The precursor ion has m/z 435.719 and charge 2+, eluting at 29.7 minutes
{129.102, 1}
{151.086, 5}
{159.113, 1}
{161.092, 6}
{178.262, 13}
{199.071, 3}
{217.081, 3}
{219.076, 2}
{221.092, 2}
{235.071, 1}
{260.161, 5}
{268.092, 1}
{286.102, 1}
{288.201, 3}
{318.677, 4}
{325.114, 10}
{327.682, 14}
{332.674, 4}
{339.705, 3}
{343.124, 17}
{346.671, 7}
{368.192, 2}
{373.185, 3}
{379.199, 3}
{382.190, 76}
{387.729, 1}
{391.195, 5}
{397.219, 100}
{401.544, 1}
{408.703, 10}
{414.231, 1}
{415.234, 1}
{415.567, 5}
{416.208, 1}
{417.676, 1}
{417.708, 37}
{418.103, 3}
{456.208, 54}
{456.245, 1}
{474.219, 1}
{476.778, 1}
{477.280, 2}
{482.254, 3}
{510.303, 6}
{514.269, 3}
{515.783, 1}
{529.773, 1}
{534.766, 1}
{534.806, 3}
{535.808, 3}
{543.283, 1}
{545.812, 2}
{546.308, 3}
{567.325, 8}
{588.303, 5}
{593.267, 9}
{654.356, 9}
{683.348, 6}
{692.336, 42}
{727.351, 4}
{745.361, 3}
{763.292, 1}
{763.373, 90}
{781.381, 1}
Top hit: ESSGIHVAA, 0.99
Theoretical neutral mass: 869.4243 Da
Share of listed intensity explained: 74%
Bonds covered: 7 of 8
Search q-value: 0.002
Source protein: Multifunctional protein CAD (CAD, P27708)
Location: 77-85
Peak assignments: [(161.092, "y2"), (260.161, "y3"), (397.219, "y4"), (510.303, "y5"), (567.325, "y6"), (654.356, "y7"), (327.682, "y7^2"), (217.081, "b2"), (474.219, "b5"), (781.381, "b8"), (391.195, "b8^2"), (318.677, "y7-H2O^2"), (199.071, "b2-H2O"), (286.102, "b3-H2O"), (343.124, "b4-H2O"), (456.208, "b5-H2O"), (593.267, "b6-H2O"), (692.336, "b7-H2O"), (346.671, "b7-H2O^2"), (763.373, "b8-H2O"), (382.190, "b8-H2O^2")]

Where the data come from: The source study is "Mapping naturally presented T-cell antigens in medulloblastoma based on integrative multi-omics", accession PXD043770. The material is from Homo sapiens. Recorded for this sample: material: brain tumor tissue; clinical group: medulloblastoma; extract: HLA class I immunoprecipitation (W6/32). Take into account that no protease digestion was applied to these peptides. Acquired on Orbitrap Fusion Lumos with CID.